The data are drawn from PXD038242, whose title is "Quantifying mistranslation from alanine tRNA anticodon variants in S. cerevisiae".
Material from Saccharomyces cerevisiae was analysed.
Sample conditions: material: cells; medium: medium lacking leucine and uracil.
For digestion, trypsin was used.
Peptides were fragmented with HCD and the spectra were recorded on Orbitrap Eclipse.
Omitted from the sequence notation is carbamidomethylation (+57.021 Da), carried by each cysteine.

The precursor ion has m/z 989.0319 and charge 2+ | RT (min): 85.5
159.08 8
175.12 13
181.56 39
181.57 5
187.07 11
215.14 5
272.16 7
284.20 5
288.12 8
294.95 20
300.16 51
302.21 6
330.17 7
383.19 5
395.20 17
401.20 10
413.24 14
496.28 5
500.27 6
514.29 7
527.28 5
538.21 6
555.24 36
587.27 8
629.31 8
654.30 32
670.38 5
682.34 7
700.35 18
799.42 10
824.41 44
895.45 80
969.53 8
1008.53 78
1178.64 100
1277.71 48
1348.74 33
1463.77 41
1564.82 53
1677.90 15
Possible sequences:
1) DAILTDAVK(ac)LAK(ac)VCGYR: 90%
Modified residues: acetylation on K9 and acetylation on K12
Chemical formula: C87H145N23O27S
Intensity explained: 89%
Bond coverage: 14 of 16
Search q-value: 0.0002
Protein match: Pyruvate carboxylase 2 (PYC2, P32327)
Location: 274-290
Protein's organism: Saccharomyces cerevisiae
Precursor neutral mass: 1976.049 Da
Order not fixed by the main ion series: D1-A2, G15-Y16
Ions assigned: a2+ at 159.08 | y1+ at 175.12 | b2+ at 187.07 | LT internal at 215.14 | a3+ at 272.16 | K(ac)L internal at 284.20 | TDA internal at 288.12 | b3+ at 300.16 | LTD internal at 330.17 | y3+ at 395.20 | LTDA internal at 401.20 | b4+ at 413.24 | b5-H2O+ at 496.28 | b5+ at 514.29 | y4-NH3+ at 538.21 | y4+ at 555.24 | b6+ at 629.31 | y5+ at 654.30 | b7-H2O+ at 682.34 | b7+ at 700.35 | b8+ at 799.42 | y6+ at 824.41 | y7+ at 895.45 | b9+ at 969.53 | y8+ at 1008.53 | y9+ at 1178.64 | y10+ at 1277.71 | y11+ at 1348.74 | y12+ at 1463.77 | y13+ at 1564.82 | y14+ at 1677.90